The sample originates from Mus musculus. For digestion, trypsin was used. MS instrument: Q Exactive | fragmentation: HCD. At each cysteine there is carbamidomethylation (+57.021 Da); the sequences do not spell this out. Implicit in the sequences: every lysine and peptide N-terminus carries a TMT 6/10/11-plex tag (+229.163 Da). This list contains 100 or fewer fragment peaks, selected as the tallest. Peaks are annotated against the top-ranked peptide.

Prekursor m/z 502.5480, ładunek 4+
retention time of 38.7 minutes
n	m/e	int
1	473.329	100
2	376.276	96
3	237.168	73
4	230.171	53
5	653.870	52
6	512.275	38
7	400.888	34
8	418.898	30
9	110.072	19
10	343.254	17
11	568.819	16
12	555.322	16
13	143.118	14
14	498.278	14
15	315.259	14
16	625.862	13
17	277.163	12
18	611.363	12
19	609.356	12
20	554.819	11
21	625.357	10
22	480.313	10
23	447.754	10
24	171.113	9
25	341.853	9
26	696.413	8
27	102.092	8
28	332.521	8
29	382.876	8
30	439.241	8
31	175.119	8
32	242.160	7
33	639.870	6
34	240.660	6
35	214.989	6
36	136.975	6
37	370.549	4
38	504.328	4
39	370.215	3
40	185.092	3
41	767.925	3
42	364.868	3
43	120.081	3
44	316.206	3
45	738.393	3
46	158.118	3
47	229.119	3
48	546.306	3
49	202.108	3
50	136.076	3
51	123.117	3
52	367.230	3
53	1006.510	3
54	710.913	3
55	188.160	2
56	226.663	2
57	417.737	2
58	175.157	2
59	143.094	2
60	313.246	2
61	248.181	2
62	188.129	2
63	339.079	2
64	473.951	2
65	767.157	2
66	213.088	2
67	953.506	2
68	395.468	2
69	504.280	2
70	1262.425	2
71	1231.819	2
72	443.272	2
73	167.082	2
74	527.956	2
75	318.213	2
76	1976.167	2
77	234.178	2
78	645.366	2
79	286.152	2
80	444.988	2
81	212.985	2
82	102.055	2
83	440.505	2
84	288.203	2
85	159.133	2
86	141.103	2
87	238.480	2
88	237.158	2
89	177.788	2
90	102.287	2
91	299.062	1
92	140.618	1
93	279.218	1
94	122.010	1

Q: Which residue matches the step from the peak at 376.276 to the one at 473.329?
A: Subtraction gives 97.053, which matches the residue mass of proline (P) (97.053).

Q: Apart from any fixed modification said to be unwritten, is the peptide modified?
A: No reportable modification.

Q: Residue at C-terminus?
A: That is lysine (K).

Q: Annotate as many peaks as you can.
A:
102.06 → immonium E
110.07 → immonium H
143.12 → internal-LG-28
171.11 → internal-LG
185.09 → internal-DP-28
213.09 → internal-DP
229.12 → internal-LD
230.17 → cleaved tag
237.17 → y2(2+)
240.66 → b2(2+)
286.15 → internal-ER
315.26 → a1
341.85 → b6(3+)
343.25 → b1
376.28 → y1
439.24 → b5-17(2+)
447.75 → b5(2+)
473.33 → y2
480.31 → b2
512.28 → b6(2+)
568.82 → b7(2+)
609.36 → b3
625.36 → b8(2+)
625.86 → b8(2+) iso1
653.87 → b9(2+)
738.39 → b4
767.93 → b11(2+)
1006.51 → b6-17

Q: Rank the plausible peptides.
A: {"IHEEREILGLDPK": 0.99}

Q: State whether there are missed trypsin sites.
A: 1 (after R5).